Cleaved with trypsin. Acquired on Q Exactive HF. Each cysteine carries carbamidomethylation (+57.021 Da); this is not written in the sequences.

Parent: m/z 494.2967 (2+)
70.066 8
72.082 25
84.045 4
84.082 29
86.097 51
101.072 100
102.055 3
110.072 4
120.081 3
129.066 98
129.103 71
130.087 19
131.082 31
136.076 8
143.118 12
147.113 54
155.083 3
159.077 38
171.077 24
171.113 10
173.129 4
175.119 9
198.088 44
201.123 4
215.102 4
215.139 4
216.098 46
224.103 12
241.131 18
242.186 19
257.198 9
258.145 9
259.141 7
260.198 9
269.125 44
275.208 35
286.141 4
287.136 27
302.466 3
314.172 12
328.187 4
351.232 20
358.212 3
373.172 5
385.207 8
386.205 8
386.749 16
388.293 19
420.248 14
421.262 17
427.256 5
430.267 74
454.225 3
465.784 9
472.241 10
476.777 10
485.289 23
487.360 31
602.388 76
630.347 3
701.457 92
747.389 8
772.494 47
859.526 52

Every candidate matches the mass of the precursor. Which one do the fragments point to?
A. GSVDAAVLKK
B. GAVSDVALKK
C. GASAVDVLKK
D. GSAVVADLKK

C.

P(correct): 99%
Peak labels:
mz,ion
72.082,imm V
84.082,imm K-17
86.097,imm L/I
101.072,a2
129.066,b2
129.103,y1-18
130.087,y1-17
131.082,int. AS-28
143.118,int. AV-28
147.113,y1
159.077,int. AS
171.113,int. AV
198.088,b3-18
215.102,int. VD
216.098,b3
242.186,int. LK
257.198,y2-18
258.145,int. SAV
259.141,a4
269.125,b4-18
275.208,y2
286.141,int. AVD
287.136,b4
314.172,int. VDV
328.187,int. DVL
351.232,y6^2+
373.172,int. SAVD
385.207,int. AVDV
386.205,b5
386.749,y7^2+
388.293,y3
421.262,y8-18^2+
427.256,int. VDVL
430.267,y8^2+
465.784,y9^2+
485.289,prec-18^2+
487.360,y4
602.388,y5
701.457,y6
772.494,y7
859.526,y8